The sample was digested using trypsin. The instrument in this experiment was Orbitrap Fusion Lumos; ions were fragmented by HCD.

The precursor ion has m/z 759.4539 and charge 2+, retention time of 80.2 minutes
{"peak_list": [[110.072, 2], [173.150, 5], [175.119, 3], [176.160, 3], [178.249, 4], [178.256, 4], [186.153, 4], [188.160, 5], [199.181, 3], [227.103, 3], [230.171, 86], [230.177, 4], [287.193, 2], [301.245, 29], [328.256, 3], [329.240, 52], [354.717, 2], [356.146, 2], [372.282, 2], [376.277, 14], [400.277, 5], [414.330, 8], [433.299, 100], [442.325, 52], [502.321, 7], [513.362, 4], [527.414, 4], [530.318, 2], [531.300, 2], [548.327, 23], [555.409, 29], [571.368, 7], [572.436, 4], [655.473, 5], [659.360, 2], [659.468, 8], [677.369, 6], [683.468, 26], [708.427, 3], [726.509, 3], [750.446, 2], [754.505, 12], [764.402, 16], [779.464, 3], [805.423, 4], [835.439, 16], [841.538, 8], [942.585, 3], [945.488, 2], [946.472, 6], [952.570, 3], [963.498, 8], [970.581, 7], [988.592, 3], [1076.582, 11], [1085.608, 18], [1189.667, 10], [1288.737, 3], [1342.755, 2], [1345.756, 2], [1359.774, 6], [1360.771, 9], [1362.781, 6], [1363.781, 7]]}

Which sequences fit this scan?
[+229.1629]-VLLQASEN[+0.9840]GK[+229.1629] - near certain, 99%

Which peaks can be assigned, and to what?
433.299: y2; 230.171: cleaved tag; 329.240: b1; 442.325: b2; 555.409: b3; 301.245: a1; 683.468: b4; 548.327: y3; 1085.608: b8; 835.439: y6; 764.402: y5; 376.277: y1; 754.505: b5; 1076.582: y8; 1189.667: y9; 963.498: y7; 841.538: b6; 414.330: a2; 970.581: b7; 677.369: y4; 946.472: y7-17; 655.473: a4; 527.414: a3; 942.585: a7; 952.570: b7-18; 726.509: a5; 531.300: y3-17; 530.318: y3-18; 659.360: y4-18; 945.488: y7-18; 750.446: precursor-18^2

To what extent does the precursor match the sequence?
Error in ppm: +4.3 (calculated m/z 759.4506).